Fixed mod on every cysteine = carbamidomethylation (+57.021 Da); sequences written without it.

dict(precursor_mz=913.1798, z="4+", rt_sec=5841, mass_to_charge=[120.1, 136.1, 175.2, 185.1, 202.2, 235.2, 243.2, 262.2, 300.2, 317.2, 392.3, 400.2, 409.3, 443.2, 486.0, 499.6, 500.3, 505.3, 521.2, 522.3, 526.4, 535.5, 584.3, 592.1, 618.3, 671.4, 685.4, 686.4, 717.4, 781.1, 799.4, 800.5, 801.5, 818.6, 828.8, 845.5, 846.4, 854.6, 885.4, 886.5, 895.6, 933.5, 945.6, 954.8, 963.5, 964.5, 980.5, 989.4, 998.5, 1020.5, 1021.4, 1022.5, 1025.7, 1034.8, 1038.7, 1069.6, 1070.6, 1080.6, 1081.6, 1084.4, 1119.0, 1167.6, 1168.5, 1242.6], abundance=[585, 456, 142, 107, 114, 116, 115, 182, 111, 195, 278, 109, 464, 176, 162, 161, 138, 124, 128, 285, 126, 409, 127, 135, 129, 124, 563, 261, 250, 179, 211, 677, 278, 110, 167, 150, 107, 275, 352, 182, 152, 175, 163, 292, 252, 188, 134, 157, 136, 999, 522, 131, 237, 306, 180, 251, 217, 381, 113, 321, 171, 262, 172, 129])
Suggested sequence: ENRPGYPAIAISDVSHISCVSNDFGYDYIFSR
Estimated probability: 98%
Chemical formula: C162H237N43O52S
Calculated monoisotopic mass: 3648.6943 Da
Matched intensity: 69%
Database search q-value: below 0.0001
Observed mass: 3648.690 Da
Assignments: 175.2 is y1 | 262.2 is y2 | 409.3 is y3 | 522.3 is y4 | 685.4 is y5 | 800.5 is y6 | 963.5 is y7 | 1020.5 is y8 | 1167.6 is y9 | 584.3 is y9(2+) | 400.2 is b3 | 717.4 is b6 | 885.4 is b8 | 443.2 is b8(2+) | 998.5 is b9 | 1069.6 is b10 | 535.5 is b10(2+) | 592.1 is b11(2+) | 854.6 is b16(2+) | 954.8 is b18(2+) | 1034.8 is b19(2+) | 989.4 is b27(3+) | 505.3 is y4-NH3 | 980.5 is b9-H2O | 845.5 is b16-H2O(2+) | 1025.7 is b19-H2O(2+) | 120.1 is imm(F) | 136.1 is imm(Y) | 686.4 is y5 13C | 801.5 is y6 13C | 886.5 is b8 13C | 964.5 is y7 13C | 1021.4 is y8 13C | 1070.6 is b10 13C | 1168.5 is y9 13C

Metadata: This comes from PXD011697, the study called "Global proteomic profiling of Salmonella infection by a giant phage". Conditions of this sample: organism: Salmonella enterica serovar Typhimurium; material: cells; medium: M9CA medium with glucose. Peptides were generated by digestion with trypsin. Instrument of acquisition: Orbitrap Fusion Lumos. Fragment m/z values are accurate only to about 0.5.